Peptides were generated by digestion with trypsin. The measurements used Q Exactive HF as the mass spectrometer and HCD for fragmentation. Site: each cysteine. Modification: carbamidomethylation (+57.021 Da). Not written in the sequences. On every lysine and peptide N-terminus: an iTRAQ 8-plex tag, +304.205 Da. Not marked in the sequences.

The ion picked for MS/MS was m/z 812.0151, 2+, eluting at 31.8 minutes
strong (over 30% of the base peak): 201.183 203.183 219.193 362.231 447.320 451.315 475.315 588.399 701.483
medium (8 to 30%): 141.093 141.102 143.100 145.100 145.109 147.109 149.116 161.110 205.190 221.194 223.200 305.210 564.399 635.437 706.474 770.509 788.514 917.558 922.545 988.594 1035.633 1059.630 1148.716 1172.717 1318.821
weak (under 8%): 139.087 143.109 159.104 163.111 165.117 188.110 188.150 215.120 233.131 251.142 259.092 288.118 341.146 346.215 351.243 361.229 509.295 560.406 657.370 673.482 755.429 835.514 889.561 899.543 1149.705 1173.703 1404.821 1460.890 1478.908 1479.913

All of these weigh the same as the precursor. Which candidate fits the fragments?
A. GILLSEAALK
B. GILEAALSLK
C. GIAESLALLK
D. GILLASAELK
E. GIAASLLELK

A: GILLSEAALK. Matching b and y ions: 17 for A, 9 for B, 7 for C, 11 for D and 7 for E.

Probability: 99%
Marked peaks: b1 at 362.231 | b2 at 475.315 | y1 at 451.315 | b3 at 588.399 | a2 at 447.320 | b4 at 701.483 | b8 at 1059.630 | b7 at 988.594 | y2 at 564.399 | b6 at 917.558 | tag ion at 305.210 | y6 at 922.545 | y3 at 635.437 | y4 at 706.474 | y8 at 1148.716 | y7 at 1035.633 | b5 at 788.514 | b9 at 1172.717 | b5-H2O at 770.509 | a3 at 560.406 | b6-H2O at 899.543 | y5 at 835.514 | a6 at 889.561 | internal SEA at 288.118